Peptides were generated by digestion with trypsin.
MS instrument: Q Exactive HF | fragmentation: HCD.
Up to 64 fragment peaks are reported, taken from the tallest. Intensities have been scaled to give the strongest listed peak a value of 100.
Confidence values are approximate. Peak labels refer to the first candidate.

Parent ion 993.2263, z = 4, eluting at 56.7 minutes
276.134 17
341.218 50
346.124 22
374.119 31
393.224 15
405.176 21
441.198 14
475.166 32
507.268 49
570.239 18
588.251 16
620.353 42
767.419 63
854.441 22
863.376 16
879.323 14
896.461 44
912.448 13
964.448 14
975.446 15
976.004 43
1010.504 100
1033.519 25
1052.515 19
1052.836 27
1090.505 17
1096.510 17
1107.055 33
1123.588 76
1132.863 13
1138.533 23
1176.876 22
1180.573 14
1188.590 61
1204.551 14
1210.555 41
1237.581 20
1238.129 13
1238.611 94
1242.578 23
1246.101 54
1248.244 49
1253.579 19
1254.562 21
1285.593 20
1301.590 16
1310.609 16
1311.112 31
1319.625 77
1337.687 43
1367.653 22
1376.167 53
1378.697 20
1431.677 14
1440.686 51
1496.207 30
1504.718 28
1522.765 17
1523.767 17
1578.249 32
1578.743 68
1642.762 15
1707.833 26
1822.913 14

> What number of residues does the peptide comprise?
33 residues long.

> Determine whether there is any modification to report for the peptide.
Modifications to report: none.

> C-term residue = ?
R, that is, arginine.

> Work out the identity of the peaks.
internal-FQ: 276.134
b3: 341.218
internal-TDE: 346.124
internal-DEE: 374.119
y3: 393.224
internal-EFQ: 405.176
internal-TDEE: 475.166
y4: 507.268
y5: 620.353
y6: 767.419
y15 2+: 854.441
y7: 896.461
y17 2+: 976.004
y8: 1010.504
y18 2+: 1033.519
y26 3+: 1052.515
b9: 1090.505
y19 2+: 1107.055
y9: 1123.588
y28 3+: 1138.533
y29 3+: 1176.876
y20 2+: 1188.590
y30 3+: 1210.555
y21-NH3 2+: 1237.581
y10: 1238.611
y21 2+: 1246.101
y31 3+: 1248.244
y22-H2O 2+: 1310.609
y22-NH3 2+: 1311.112
y22 2+: 1319.625
y11: 1337.687
y23-NH3 2+: 1367.653
y23 2+: 1376.167
y24-H2O 2+: 1431.677
y24 2+: 1440.686
y25-NH3 2+: 1496.207
y25 2+: 1504.718
y13: 1522.765
y13 isotope: 1523.767
y26 2+: 1578.249
y26 2+ isotope: 1578.743
y27 2+: 1642.762
y16: 1822.913

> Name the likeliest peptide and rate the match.
VQLTDEEFQELFDYFDKDKGGQVDINEFINAFR, probability 99%

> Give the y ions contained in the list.
y3, y4, y5, y6, y7, y8, y9, y10, y11, y13, y15, y16, y17, y18, y19, y20, y21, y22, y23, y24, y25, y26, y27, y28, y29, y30 and y31.